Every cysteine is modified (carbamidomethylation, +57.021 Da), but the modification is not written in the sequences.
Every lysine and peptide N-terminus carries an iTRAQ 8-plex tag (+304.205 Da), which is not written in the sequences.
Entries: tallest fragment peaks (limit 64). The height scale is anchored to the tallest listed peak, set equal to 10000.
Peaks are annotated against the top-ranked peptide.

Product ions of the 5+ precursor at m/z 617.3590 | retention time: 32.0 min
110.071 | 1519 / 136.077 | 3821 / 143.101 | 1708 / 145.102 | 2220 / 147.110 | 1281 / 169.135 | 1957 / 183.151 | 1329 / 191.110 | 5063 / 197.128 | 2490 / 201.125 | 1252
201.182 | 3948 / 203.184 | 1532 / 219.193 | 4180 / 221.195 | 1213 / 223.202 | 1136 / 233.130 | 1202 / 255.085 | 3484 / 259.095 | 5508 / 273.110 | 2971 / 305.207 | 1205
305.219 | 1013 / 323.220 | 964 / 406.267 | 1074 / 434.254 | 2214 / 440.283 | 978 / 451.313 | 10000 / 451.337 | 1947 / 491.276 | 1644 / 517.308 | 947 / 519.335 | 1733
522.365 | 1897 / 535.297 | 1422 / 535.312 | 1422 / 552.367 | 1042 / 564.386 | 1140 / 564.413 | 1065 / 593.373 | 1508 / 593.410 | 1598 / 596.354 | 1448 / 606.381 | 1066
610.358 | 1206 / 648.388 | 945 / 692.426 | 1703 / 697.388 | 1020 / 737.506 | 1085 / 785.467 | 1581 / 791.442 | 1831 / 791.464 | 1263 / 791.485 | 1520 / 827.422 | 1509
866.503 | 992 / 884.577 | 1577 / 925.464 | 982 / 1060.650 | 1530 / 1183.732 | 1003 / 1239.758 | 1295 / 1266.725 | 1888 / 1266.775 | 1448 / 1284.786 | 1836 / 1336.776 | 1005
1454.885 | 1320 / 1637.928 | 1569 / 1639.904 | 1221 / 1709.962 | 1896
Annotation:
ion	m/z
y1	451.313
b11-H2O	1709.962
b6	1284.786
b7++	692.426
b9++	785.467
b2	884.577
y7	1060.650
b6-H2O	1266.775
b8	1454.885
b10-NH3	1639.904
internal PISAQL	610.358
b1	737.506
y2	564.413
b5	1183.732
Peptide call: KFIEGTVADSAPVVPISAQLK
Conf.: near certain, 99%
Modifications: only the fixed ones | Elemental formula: C120[13C]21H236N33[15N]3O39 | Monoisotopic mass: 3081.8206 Da | Explained intensity: 24% | Bond coverage: 10 of 20 | Source protein: protein-synthesizing GTPase (Ahy_A05g025646, A0A445D960) | Neutral mass: 3081.759 Da

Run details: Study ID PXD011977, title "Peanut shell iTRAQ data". Biological source: Arachis hypogaea. Sample details: run type: fraction series; material: shell; extract: high-pH reversed-phase peptide fraction; itraq channels: mixed treatment conditions. The digesting enzyme was trypsin. Source instrument: TripleTOF 5600.